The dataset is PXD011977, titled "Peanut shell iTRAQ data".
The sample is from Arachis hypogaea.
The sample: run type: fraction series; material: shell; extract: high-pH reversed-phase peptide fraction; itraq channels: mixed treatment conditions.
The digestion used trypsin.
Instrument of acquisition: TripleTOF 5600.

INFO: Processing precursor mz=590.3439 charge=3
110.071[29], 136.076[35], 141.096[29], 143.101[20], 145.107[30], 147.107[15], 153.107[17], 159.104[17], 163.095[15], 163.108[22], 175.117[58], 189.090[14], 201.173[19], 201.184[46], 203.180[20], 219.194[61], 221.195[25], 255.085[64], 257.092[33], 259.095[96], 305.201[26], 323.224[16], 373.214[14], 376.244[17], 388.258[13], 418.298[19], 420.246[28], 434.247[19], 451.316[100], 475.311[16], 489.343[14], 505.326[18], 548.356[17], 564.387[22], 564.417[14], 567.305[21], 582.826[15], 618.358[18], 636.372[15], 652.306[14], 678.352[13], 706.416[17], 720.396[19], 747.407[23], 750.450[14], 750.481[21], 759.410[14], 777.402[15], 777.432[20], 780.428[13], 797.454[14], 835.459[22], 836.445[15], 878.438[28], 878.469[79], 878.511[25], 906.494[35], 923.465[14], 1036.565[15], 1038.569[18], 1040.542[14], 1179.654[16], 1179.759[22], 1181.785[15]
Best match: (itraq8)-LGSSGEAIADLK(itraq8) (90%)
Calculated monoisotopic mass: 1768.0192 Da; Cleavages seen: 8 of 11; Protein: histidine--tRNA ligase (Ahy_B06g082561, A0A444YNQ3); Neutral mass: 1768.010 Da
Peak annotations: 418.298 b1, 451.316 y1, 475.311 b2, 564.417 y2, 706.416 b5, 750.481 y4, 835.459 b6, 906.494 b7